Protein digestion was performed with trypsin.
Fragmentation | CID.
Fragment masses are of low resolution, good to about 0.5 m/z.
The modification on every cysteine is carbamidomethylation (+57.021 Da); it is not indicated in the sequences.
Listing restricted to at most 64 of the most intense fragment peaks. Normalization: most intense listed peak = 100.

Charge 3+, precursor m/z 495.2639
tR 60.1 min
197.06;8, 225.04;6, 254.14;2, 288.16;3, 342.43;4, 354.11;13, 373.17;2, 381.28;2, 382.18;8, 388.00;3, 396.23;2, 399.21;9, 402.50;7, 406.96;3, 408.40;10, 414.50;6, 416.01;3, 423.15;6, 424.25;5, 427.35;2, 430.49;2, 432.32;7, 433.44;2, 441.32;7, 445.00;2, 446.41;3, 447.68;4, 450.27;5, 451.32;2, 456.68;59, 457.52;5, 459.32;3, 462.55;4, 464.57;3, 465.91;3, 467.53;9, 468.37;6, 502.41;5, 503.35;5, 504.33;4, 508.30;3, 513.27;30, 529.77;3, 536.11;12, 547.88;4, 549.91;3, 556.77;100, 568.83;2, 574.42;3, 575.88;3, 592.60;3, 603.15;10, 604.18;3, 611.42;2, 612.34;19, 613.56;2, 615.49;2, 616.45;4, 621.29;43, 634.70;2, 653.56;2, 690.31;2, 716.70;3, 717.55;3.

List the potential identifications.
ELESLDYLAFKR [0.99]

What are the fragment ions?
- 354.11: b3-H2O
- 399.21: y6^2+
- 450.27: y3
- 456.68: y7^2+
- 459.32: b4
- 513.27: y8^2+
- 556.77: y9^2+
- 612.34: y10-H2O^2+
- 621.29: y10^2+

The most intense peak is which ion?
The ion y9^2+ gives the peak at m/z 556.77; it corresponds to the last 9 residues (SLDYLAFKR), charge 2+.

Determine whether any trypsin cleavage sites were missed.
Uncut after K11; total 1.

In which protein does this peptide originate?
Catenin alpha-3 (Ctnna3, Q65CL1, Mus musculus), residues 180 to 191.

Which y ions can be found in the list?
y3, y6, y7, y8, y9 and y10.